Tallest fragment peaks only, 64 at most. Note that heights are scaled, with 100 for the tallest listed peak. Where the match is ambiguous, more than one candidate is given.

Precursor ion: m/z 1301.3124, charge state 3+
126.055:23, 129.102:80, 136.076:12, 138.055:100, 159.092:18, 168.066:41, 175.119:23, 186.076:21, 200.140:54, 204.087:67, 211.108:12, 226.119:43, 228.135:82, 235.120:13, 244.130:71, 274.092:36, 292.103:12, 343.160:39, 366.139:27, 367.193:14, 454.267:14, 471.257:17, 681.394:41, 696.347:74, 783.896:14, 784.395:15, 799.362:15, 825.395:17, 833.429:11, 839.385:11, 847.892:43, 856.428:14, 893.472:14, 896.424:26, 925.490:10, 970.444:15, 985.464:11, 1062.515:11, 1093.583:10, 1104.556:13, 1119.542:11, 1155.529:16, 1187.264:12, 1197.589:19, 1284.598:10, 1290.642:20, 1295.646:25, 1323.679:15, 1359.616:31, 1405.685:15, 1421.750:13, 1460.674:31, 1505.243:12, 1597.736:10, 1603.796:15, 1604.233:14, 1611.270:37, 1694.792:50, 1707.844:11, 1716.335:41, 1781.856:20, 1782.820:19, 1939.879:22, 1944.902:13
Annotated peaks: 175.119 (y1 +R) | 696.347 (y5) | 825.395 (y6 +E) | 896.424 (y7 +A) | 1155.529 (y9 +C(+57.02)V) | 1359.616 (y11 +GF) | 1460.674 (y12 +T) | 1597.736 (y13 +H) | 799.362 (y13(2+)) | 1694.792 (y14 +P) | 847.892 (y14(2+)) | 1939.879 (y17 +SAS) | 970.444 (y17(2+)) | 1062.515 (y19(2+) +AI) | 1505.243 (y27(2+)) | 1611.270 (y29(2+) +PD) | 1716.335 (y31(2+) +PL) | 1187.264 (y32(3+) +K) | 228.135 (b2 +NL) | 343.160 (b3 +D) | 471.257 (b4 +K) | 681.394 (b6 +PL) | 893.472 (b8 +PD) | 1093.583 (b10 +SI) | 1323.679 (b12 +TE) | 783.896 (b14(2+) +WG) | 833.429 (b15(2+) +V) | 925.490 (b17(2+) +LA) | 1603.796 (b30(2+)) | 1284.598 (y10-H2O) | 839.385 (y14-NH3(2+)) | 1707.844 (y31-NH3(2+)) | 211.108 (b2-NH3) | 1781.856 (b33-H2O(2+)) | 200.140 (a2) | 1295.646 (p-NH3(3+)) | 235.120 (internal PH) | 244.130 (internal DK) | 454.267 (internal LDKP) | 136.076 (Y immonium) | 159.092 (W immonium) | 784.395 (b14(2+) isotope)
Sequence: NLDKPLPDSITEWGVLAISASPHTGFC(+57.02)VAEPYNFR [0.99]
Modifications: carbamidomethylation on C27; Chemical formula: C177H265N45O53S; Theoretical neutral mass: 3900.9145 Da; Mass error: +0.2 ppm; Explained intensity: 62%; Bond coverage: 21 of 34; Protein match: Complement component c3b, tandem duplicate 1 (LOC127354096, A0A8C4GSL5); Position in protein: 909-943; Species: Dicentrarchus labrax; Precursor neutral mass: 3900.915 Da; Residues whose order the peaks leave open: N1-L2, P5-L6, P7-D8, S9-I10, T11-E12, W13-G14, S19-S21, G25-F26, C27-V28, P31-F34

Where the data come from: The analysed material came from Dicentrarchus labrax. Experimental condition: material: blood serum. Digestion of the proteins employed trypsin. Spectrometer: Orbitrap Exploris 480.